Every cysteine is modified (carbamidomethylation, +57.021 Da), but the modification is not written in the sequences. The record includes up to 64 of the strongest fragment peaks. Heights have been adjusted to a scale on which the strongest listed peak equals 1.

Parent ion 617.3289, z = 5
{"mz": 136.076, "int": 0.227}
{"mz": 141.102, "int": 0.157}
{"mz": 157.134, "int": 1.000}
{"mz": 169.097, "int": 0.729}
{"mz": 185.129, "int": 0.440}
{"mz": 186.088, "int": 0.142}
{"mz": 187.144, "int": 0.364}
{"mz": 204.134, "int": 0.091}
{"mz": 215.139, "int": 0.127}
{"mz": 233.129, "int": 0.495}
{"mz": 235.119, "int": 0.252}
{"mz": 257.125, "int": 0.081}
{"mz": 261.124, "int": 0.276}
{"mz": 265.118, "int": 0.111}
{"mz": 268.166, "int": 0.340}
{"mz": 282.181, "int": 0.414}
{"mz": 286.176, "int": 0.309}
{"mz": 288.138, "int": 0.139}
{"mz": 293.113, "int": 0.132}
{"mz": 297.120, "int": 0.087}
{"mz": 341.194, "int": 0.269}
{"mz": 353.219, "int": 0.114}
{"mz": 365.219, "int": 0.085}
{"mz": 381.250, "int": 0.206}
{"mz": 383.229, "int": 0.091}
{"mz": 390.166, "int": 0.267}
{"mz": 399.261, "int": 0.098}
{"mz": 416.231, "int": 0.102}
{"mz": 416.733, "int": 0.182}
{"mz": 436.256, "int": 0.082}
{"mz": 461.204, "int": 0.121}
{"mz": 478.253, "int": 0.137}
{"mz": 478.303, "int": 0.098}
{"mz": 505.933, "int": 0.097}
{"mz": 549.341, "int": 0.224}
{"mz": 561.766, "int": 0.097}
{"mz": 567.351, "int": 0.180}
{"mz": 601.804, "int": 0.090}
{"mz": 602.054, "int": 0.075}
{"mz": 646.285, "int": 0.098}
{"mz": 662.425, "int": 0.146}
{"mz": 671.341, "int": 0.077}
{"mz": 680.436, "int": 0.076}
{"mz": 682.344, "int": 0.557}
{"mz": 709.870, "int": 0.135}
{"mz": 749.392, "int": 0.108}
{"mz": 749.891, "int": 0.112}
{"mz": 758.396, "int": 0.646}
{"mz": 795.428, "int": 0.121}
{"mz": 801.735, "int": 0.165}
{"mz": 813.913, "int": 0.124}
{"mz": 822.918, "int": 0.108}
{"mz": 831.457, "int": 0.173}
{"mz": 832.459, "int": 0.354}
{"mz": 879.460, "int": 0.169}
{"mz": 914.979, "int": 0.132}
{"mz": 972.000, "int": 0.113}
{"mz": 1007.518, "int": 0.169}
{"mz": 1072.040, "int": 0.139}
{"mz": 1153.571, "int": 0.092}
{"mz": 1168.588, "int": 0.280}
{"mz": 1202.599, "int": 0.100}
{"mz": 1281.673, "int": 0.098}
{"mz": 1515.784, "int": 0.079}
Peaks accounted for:
204.134: y2
341.194: y3
478.253: y4
682.344: y6
795.428: y7
1168.588: y11
1281.673: y12
709.870: y13²⁺
1515.784: y14
758.396: y14²⁺
505.933: y14³⁺
822.918: y15²⁺
879.460: y16²⁺
914.979: y17²⁺
972.000: y18²⁺
1007.518: y19²⁺
1072.040: y20²⁺
1153.571: y21²⁺
801.735: y22³⁺
185.129: b2
286.176: b3
399.261: b4
567.351: b6
680.436: b7
749.392: y14-H2O²⁺
813.913: y15-H2O²⁺
268.166: b3-H2O
381.250: b4-H2O
478.303: b5-H2O
549.341: b6-H2O
662.425: b7-H2O
157.134: a2
141.102: PA-CO internal
169.097: PA internal
186.088: AN internal
187.144: IT-CO internal
215.139: IT internal
233.129: PY-CO internal
235.119: PH internal
257.125: ANA internal
261.124: PY internal
265.118: YE-CO internal
282.181: LPA internal
293.113: YE internal
383.229: TLPA internal
390.166: PYE internal
461.204: PYEA internal
646.285: PYEANA internal
671.341: PALPYE internal
136.076: Imm-Y
749.891: y14-H2O²⁺+i
Best match: AITLPALPYEANALEPHISANTLGFHHGK
Assignment confidence: 0.99
Competing matches: nothing close
Error: +1.5 ppm
Matched intensity: 87%
Backbone bonds with an ion: 21 of 28
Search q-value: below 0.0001
Protein: Superoxide dismutase (sodB, A0AA86AJV3)
Taxon: Sulfurospirillum multivorans

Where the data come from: Organisms in this study: Sulfurospirillum multivorans and Sulfurospirillum cavolei NBRC 109482. Sample details: material: cells; extract: crude extract, short SDS gel cleanup. Cleavage enzyme: trypsin. Tandem mass spectra were obtained on Orbitrap Fusion by means of HCD fragmentation.